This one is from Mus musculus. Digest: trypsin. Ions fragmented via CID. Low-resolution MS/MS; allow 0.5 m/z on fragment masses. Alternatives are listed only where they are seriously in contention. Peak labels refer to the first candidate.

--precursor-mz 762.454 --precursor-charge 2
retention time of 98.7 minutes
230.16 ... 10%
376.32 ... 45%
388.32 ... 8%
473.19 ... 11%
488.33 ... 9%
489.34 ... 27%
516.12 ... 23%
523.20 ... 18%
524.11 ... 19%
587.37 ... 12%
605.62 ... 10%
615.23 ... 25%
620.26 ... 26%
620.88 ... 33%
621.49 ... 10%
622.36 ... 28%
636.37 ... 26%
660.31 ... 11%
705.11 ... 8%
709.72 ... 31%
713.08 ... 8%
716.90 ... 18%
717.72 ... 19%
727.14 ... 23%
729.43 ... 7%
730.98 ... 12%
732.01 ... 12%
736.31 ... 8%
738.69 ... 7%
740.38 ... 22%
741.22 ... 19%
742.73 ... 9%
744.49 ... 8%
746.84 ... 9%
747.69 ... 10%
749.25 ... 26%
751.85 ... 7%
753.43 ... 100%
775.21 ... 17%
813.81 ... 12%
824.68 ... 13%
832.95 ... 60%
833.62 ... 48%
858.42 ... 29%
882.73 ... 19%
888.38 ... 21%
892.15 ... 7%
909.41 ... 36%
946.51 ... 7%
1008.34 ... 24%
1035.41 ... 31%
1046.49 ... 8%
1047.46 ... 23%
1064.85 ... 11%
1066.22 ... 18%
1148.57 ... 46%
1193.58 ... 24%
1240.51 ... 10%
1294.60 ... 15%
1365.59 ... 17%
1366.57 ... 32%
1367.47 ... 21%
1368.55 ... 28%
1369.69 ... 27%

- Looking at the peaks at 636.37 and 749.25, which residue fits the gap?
  Subtraction gives 112.88, which matches the residue mass of leucine or isoleucine (L/I) (113.08).

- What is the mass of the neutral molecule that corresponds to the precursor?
  A neutral mass of 1522.893 Da follows from (m/z − 1.00728) × 2.

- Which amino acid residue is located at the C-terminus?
  Lysine (K)

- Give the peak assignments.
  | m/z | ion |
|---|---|
| 753.43 | precursor-H2O++ |
| 1148.57 | b_8 |
| 376.32 | y_1 |
| 909.41 | y_5 |
| 1035.41 | b_7 |
| 489.34 | y_2 |
| 636.37 | y_3 |
| 749.25 | y_4 |
| 615.23 | b_4 |
| 1193.58 | y_8 |
| 1008.34 | y_6 |
| 516.12 | b_3 |
| 888.38 | b_6 |
| 775.21 | b_5 |
| 488.33 | a_3 |
| 388.32 | b_2 |
| 892.15 | y_5-NH3 |

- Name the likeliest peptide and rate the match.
  [TMT6plex]-TGQVC[Carbamidomethyl]LFLK[TMT6plex]
Certainty: 0.99